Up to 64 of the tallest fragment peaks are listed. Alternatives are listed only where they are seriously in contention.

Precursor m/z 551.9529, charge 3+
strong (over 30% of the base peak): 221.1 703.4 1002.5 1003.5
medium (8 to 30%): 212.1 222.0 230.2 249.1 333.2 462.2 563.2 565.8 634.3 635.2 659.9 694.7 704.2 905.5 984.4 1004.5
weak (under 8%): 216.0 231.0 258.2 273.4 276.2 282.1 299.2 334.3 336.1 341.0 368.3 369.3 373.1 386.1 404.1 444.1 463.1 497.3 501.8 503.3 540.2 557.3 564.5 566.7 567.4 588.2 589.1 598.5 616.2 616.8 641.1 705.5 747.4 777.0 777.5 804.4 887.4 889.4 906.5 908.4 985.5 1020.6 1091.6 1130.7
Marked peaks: 333.2 y3, 462.2 y4, 563.2 y5, 634.3 y6, 747.4 y7, 804.4 y8, 905.5 y9, 1002.5 y10, 1130.7 y11, 565.8 y11++, 659.9 y13++, 703.4 y14++, 777.0 y15++, 249.1 b2, 336.1 b3, 212.1 b4++, 1020.6 b10, 1091.6 b11, 887.4 y9-H2O, 889.4 b9-H2O, 221.1 a2, 694.7 y14-H2O++ or y14-NH3++, 463.1 y4 13C, 906.5 y9 13C, 1003.5 y10 13C
Putative peptide: TFSSTKPTGLATEASR
Confidence: very strong
Precursor error: -0.1 ppm
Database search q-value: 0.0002
Residues the ladder does not order: A14-R16

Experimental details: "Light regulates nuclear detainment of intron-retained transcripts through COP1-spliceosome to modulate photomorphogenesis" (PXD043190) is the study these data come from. Sample: Arabidopsis thaliana. Experimental condition: genotype: DCS6 overexpression (YFP tag); treatment: immunoprecipitation bait DCS6 (YFP tag). Digestion was done with trypsin. Fragment spectra were generated by HCD and measured on Orbitrap Fusion. Expect fragment mass errors of up to 0.5 m/z.